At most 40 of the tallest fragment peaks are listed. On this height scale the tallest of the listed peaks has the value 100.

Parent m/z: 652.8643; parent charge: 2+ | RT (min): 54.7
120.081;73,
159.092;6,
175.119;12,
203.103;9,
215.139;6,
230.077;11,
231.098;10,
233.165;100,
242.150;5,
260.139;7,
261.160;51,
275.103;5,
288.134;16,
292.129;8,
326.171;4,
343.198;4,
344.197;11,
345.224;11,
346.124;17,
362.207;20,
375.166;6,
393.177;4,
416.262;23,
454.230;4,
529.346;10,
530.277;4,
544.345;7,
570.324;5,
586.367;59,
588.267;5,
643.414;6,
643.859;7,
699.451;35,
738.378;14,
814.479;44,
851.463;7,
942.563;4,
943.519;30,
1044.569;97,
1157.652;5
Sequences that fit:
1. FLTEDLGIAGLR [high, 99%]
Elemental formula: C59H97N15O18; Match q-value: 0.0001; Organism: Synechocystis sp.
What each peak is:
120.081;73 Imm-F,
159.092;6 unknown,
175.119;12 y(1),
203.103;9 internal-TE-CO,
215.139;6 internal-LT,
230.077;11 unknown,
231.098;10 internal-TE,
233.165;100 a(2),
242.150;5 internal-GIA,
260.139;7 unknown,
261.160;51 b(2),
275.103;5 unknown,
288.134;16 unknown,
292.129;8 unknown,
326.171;4 unknown,
343.198;4 unknown,
344.197;11 b(3)-H2O,
345.224;11 y(3),
346.124;17 internal-TED,
362.207;20 b(3),
375.166;6 unknown,
393.177;4 unknown,
416.262;23 y(4),
454.230;4 unknown,
529.346;10 y(5),
530.277;4 unknown,
544.345;7 unknown,
570.324;5 y(11)-H2O++,
586.367;59 y(6),
588.267;5 b(5)-H2O,
643.414;6 unknown,
643.859;7 precursor-H2O++,
699.451;35 y(7),
738.378;14 unknown,
814.479;44 y(8),
851.463;7 unknown,
942.563;4 unknown,
943.519;30 y(9),
1044.569;97 y(10),
1157.652;5 y(11)

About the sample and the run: Origin (species): Synechocystis sp. PCC 6803 substr. GT-I. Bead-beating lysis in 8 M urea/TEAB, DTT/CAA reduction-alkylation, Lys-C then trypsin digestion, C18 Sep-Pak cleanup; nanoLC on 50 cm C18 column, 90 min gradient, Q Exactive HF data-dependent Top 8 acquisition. The sample: strain: PCC 6803 substrain GT-I; material: cells; medium: BG-11; setting: turbidostat photobioreactor, artificial day-night light regime, 7% CO2. The digest was prepared with trypsin. Instrument: Q Exactive HF, HCD.